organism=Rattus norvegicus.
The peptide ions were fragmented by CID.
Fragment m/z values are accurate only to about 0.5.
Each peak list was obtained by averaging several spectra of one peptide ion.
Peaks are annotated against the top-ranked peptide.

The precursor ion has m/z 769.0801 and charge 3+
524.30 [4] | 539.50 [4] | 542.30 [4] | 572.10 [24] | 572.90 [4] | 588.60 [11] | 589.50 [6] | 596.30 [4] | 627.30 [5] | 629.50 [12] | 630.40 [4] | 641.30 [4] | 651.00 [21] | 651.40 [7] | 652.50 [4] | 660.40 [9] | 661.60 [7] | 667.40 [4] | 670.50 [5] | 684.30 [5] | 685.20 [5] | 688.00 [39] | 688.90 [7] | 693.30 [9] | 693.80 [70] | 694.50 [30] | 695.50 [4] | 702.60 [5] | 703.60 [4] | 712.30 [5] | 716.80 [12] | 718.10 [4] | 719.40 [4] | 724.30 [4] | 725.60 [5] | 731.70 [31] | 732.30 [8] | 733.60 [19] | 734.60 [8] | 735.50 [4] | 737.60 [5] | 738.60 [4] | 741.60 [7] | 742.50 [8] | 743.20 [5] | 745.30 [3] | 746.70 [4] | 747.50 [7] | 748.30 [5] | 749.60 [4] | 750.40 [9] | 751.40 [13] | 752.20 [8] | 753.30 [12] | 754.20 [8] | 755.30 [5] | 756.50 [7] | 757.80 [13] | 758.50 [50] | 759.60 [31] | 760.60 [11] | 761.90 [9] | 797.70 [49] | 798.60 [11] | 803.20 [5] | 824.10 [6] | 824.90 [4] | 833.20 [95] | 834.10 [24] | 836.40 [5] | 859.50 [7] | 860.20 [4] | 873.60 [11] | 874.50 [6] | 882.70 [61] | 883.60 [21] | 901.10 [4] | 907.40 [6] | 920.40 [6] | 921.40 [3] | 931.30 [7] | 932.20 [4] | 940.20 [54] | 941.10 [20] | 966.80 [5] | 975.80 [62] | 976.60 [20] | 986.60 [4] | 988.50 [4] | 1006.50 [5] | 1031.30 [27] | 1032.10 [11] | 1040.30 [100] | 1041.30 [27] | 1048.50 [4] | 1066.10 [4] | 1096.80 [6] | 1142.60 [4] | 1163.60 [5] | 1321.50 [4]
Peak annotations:
758.50,y7
873.60,y8 +D
986.60,y9 +I
1142.60,y10 +R
572.10,y10++
629.50,y11++ +D
693.30,y12++ +Q
761.90,y13++ +H
797.70,y14++ +A
833.20,y15++ +A
882.70,y16++ +V
940.20,y17++ +D
975.80,y18++ +A
651.00,y18+++
1040.30,y19++ +E
731.70,y20+++ +L
542.30,b5
641.30,b6 +V
712.30,b7 +A
920.40,b9 +AH
1048.50,b10 +Q
1163.60,b11 +D
660.40,b12++ +R
716.80,b13++ +I
694.50,b7-H2O
695.50,b7-H2O isotope
759.60,y7 isotope
874.50,y8 isotope
921.40,b9 isotope
Call: LLEADVAAHQDRIDGITIQAR (confident)
Chemical formula: C98H165N31O33
Theoretical neutral mass: 2304.2186 Da
Explained intensity: 53%
From protein: Spectrin alpha chain, non-erythrocytic 1 (Sptan1, P16086)
Location: 722-742
Organism: Rattus norvegicus